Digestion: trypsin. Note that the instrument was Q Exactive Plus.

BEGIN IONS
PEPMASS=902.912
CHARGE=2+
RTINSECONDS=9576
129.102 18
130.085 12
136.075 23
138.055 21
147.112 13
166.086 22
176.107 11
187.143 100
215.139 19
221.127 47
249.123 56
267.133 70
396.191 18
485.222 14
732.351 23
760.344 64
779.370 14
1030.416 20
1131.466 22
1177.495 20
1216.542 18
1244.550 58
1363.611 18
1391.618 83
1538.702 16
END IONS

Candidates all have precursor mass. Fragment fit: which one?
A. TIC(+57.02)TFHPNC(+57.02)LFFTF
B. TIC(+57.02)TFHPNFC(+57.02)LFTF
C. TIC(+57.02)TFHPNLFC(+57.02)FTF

Choose A, TIC(+57.02)TFHPNC(+57.02)LFFTF.

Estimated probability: 0.99
Annotation: 187.143 a2, 1391.618 b11, 267.133 y2, 760.344 b6, 1244.550 b10, 249.123 y2-H2O, 732.351 a6, 1131.466 b9, 166.086 y1, 215.139 b2, 396.191 y3-H2O, 1538.702 b12